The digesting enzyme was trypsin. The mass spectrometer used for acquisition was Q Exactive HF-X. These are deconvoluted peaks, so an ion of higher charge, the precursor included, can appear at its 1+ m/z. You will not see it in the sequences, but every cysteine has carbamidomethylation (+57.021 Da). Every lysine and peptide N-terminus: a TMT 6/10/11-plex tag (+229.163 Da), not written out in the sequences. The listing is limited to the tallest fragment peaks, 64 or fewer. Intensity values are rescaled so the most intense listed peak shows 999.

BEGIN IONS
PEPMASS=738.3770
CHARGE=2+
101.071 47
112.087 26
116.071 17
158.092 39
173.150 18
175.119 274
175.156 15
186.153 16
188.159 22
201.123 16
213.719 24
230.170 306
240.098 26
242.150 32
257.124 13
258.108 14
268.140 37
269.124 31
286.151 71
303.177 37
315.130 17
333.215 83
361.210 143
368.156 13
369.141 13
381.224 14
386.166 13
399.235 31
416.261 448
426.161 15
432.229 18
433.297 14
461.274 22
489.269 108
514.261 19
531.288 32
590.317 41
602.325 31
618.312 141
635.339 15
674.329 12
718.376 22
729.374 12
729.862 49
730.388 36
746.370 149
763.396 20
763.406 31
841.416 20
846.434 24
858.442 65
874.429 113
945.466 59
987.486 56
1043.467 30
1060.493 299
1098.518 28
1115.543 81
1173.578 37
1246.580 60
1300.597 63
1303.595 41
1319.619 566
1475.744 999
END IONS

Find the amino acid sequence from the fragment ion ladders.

Precursor record: m/z 738.3770 | charge 2+ | neutral mass 1474.739 Da.

y ions, from the C-terminus, starting at water plus a proton (19.018):
y1 175.119: +156.101 = R
y2 303.177: +128.058 = Q
y3 416.261: +113.084 = L/I
y4 531.288: +115.027 = D
y5 602.325: +71.037 = A
y6 730.388: +128.063 = Q
y7 858.442: +128.054 = Q
y8 987.486: +129.044 = E
y9 1115.543: +128.057 = Q
Gap between the last y ion and the whole peptide (MH+): 360.20 = M with the terminal +229.16

Reading from the N-terminal end, the b series starts at a proton (1.007):
b1 361.210: +360.203 = M with the terminal +229.16
b2 489.269: +128.059 = Q
b3 618.312: +129.043 = E
b4 746.370: +128.058 = Q
b5 874.429: +128.059 = Q
b6 945.466: +71.037 = A
b7 1060.493: +115.027 = D
b8 1173.578: +113.085 = L/I
Going from the last b ion to the whole peptide (MH+ minus water): 284.16 = possibly Q + R

The peptide that matches is MQEQQADLQR, with a calculated mass of 1474.740 Da. Note that the steps do not separate L from I.

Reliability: 99%
Interpreted peaks: y1 (175.119) | y2 (303.177) | y3 (416.261) | y4 (531.288) | y5 (602.325) | y6 (730.388) | y7 (858.442) | y8 (987.486) | y9 (1115.543) | b1 (361.210) | b2 (489.269) | b3 (618.312) | b4 (746.370) | b5 (874.429) | b6 (945.466) | b7 (1060.493) | b8 (1173.578) | y1-NH3 (158.092) | y2-NH3 (286.151) | y3-NH3 (399.235) | y4-NH3 (514.261) | y7-NH3 (841.416) | y9-NH3 (1098.518) | b7-NH3 (1043.467) | a1 (333.215) | a2 (461.274) | a3 (590.317) | a4 (718.376) | a5 (846.434) | precursor-H2O 2+ (729.374) | precursor-NH3 2+ (729.862) | precursor (1475.744) | internal-QE-H2O (240.098) | internal-LQ (242.150) | internal-QQ (257.124) | internal-QE (258.108) | internal-QAD (315.130) | internal-QEQ-H2O (368.156) | internal-QEQ (386.166) | Imm-Q (101.071) | Imm-R-NH3 (112.087) | cleaved tag (230.170)